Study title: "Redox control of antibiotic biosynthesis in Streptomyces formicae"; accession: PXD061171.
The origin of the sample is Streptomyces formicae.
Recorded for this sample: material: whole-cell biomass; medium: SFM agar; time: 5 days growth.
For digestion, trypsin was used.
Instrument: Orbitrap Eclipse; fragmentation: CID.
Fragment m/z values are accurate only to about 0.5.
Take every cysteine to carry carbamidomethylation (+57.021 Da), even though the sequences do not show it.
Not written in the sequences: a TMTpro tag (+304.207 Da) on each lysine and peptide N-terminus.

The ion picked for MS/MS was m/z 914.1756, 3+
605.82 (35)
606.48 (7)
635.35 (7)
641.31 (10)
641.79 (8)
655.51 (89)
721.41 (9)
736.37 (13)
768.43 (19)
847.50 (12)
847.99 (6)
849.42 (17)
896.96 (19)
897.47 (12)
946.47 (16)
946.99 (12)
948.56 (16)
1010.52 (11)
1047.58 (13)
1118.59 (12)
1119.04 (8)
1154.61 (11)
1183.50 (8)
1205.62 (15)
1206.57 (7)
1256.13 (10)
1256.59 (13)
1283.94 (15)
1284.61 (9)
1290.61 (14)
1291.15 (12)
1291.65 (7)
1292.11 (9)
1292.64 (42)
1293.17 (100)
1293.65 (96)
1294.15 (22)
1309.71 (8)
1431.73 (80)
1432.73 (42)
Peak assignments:
635.35 y5
736.37 y6 +T
849.42 y7 +I
948.56 y8 +V
1047.58 y9 +V
1205.62 y11 +SA
1431.73 y13 +PE
1010.52 y16 2+ +GKV
1119.04 y18 2+ +SE
1183.50 y19 2+ +E
721.41 b4
605.82 b6 2+ +GK
1309.71 b7 +V
655.51 b7 2+
768.43 b9 2+ +PE
847.50 b11 2+ +SA
896.96 b12 2+ +V
946.47 b13 2+ +V
1283.94 b19 2+
1292.64 b7-NH3
1206.57 y11 13C
1432.73 y13 13C
Likeliest peptide: AESEGKVPESAVVITGQQFR (almost certain, 99%)
Formula: C108[13C]14H200N28[15N]4O38 | Calculated monoisotopic mass: 2739.5052 Da | Precursor error: -0.1 ppm | Explained intensity: 57% | Backbone bonds with an ion: 12 of 19 | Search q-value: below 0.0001 | Protein: Putative sialidase (KY5_7050c, A0A291QKH3) | Location: 69-88 | Protein's organism: Streptomyces formicae | Observed mass: 2739.505 Da | Order not shown by the fragments: S3-E4, G5-K6, P8-E9, S10-A11, G16-F19